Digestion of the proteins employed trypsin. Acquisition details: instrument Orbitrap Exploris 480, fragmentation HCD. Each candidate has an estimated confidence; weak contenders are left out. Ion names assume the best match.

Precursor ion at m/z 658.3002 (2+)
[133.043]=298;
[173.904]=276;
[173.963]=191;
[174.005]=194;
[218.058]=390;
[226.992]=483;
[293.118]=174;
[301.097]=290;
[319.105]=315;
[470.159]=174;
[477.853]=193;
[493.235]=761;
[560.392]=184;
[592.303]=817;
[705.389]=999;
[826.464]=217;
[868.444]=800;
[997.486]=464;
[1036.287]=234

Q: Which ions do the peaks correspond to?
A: a1 at 133.043, b2 at 218.058, b3-H2O at 301.097, b3 at 319.105, y5 at 493.235, y6 at 592.303, y7 at 705.389, y8 at 868.444, y9 at 997.486

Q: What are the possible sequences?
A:
1) C[+57.0215]GTEYLVSSSGR [0.99]

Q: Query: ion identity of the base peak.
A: The peak at m/z 705.389 is assigned to y7, which represents the last 7 residues (LVSSSGR), charge 1+.

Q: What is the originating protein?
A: Putative exonuclease GOR (REXO1L1P, Q8IX06), residues 417 to 428 (shared; other genes: 1).

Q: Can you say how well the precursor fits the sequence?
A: The m/z calculates to 658.3010, so the error is -1.2 ppm.

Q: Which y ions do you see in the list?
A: y5, y6, y7, y8 and y9.